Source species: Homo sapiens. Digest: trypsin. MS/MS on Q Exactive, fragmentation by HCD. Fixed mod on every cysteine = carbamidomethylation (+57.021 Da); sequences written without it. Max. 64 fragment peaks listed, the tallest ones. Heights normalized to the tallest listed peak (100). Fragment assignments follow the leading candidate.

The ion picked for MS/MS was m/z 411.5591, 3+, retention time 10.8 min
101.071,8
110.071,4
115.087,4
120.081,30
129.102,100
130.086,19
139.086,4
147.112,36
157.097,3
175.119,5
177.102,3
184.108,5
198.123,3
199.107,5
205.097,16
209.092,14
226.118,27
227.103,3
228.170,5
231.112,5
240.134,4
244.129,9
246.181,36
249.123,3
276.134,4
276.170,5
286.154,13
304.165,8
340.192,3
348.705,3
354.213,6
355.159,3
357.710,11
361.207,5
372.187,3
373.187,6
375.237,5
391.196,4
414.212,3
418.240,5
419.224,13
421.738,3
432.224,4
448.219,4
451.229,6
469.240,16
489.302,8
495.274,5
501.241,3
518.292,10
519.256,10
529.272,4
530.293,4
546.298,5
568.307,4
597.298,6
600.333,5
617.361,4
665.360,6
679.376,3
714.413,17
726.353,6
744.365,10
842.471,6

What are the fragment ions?
147.112 is y1+ +K, 246.181 is y2+ +V, 361.207 is y3+ +D, 489.302 is y4+ +K, 617.361 is y5+ +Q, 714.413 is y6+ +P, 357.710 is y6++, 842.471 is y8+ +GA, 421.738 is y8++, 495.274 is y9++ +F, 244.129 is b2+ +N(+0.98)K, 391.196 is b3+ +F, 448.219 is b4+ +G, 519.256 is b5+ +A, 744.365 is b7+ +PQ, 129.102 is y1-H2O+, 130.086 is y1-NH3+, 228.170 is y2-H2O+, 600.333 is y5-NH3+, 348.705 is y6-H2O++, 226.118 is b2-H2O+, 227.103 is b2-NH3+, 373.187 is b3-H2O+, 501.241 is b5-H2O+, 726.353 is b7-H2O+, 177.102 is internal FG-CO, 205.097 is internal FG, 276.134 is internal FGA, 276.170 is internal KF, 354.213 is internal PQK, 372.187 is internal QKD, 469.240 is internal PQKD, 568.307 is internal PQKDV, 101.071 is imm. Q, 120.081 is imm. F

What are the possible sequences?
N(+0.98)KFGAPQKDVK
Match probability: 0.99

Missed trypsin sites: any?
2, C-terminal to K2 and K8.

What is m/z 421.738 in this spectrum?
You are looking at y8++ at m/z 421.738, which corresponds to the last 8 residues (GAPQKDVK), charge 2+.

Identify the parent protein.
Trifunctional enzyme subunit alpha, mitochondrial (HADHA, P40939), residues 352 to 362.